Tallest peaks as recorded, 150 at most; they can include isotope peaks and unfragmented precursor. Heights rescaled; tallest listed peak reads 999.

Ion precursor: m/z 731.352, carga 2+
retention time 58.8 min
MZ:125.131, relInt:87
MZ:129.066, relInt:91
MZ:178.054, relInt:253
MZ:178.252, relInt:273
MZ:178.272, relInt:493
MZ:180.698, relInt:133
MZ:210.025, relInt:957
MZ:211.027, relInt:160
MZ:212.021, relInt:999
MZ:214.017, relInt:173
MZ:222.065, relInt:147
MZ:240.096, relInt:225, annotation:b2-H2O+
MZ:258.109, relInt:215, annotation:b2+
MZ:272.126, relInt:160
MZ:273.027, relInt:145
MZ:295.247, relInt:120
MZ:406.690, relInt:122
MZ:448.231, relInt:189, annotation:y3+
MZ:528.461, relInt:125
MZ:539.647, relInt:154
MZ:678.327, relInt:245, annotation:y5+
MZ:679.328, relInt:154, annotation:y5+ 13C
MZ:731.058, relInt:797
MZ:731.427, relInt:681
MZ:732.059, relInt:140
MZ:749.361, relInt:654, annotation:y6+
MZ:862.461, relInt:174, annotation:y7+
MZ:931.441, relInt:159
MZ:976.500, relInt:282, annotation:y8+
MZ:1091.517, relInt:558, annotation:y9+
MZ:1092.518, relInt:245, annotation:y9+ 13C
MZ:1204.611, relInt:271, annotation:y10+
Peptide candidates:
- EQIDNLATELC[+57.0215]R (0.99)
Theoretical neutral mass: 1460.6929 Da
Explained intensity: 34%
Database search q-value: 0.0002
From protein: SNARE-associated protein Snapin (Snapin, Q9Z266)
Protein's organism: Mus musculus
Observed mass: 1460.689 Da

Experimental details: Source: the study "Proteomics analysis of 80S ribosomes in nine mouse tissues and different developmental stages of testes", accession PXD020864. Sample: Mus musculus. Sample details: material: testis; time: 4 weeks postnatal; extract: 80S ribosome (monosome) proteins. Proteins were digested with trypsin. The mass spectrometer used was Orbitrap Fusion Lumos, with HCD as the fragmentation method.